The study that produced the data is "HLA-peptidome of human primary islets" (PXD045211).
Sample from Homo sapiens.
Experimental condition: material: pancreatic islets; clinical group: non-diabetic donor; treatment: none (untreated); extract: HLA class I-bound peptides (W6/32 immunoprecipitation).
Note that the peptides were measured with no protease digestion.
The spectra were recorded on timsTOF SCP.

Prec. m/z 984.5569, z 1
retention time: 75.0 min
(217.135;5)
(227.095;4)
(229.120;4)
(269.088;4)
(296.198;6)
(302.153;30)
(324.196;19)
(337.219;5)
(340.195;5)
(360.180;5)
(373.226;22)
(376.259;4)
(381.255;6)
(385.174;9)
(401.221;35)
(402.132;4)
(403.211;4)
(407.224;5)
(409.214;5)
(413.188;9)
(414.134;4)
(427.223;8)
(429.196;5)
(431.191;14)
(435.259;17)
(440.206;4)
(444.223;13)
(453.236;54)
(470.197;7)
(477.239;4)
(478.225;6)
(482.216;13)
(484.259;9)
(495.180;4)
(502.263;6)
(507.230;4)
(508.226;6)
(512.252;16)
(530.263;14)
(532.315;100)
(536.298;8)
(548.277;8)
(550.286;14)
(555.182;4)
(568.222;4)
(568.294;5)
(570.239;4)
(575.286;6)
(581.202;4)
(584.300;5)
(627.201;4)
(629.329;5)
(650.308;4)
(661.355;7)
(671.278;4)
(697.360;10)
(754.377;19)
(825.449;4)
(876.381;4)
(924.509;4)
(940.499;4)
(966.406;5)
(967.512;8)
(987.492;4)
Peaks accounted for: [(435.259, "y4"), (532.315, "y5 +P"), (661.355, "y6 +E"), (324.196, "b3 +[-17.0265]-QLV"), (453.236, "b4 +E"), (550.286, "b5 +P"), (697.360, "b6 +F"), (754.377, "b7 +G"), (296.198, "a3"), (967.512, "parent-NH3"), (302.153, "internal PFG"), (401.221, "internal PFGV"), (431.191, "internal EPFG")]
Sequences that fit:
1. [-17.0265]-QLVEPFGVI (99%)
Molecular formula: C48H73N9O13
Calculated monoisotopic mass: 983.5328 Da
Mass error: +17.1 ppm
Matched intensity: 52%
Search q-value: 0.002
Protein match: Matrin-3 (MATR3, P43243)
Position in protein: 417-425
Protein's organism: Homo sapiens
Order not fixed by the main ion series: Q1-V3, V8-I9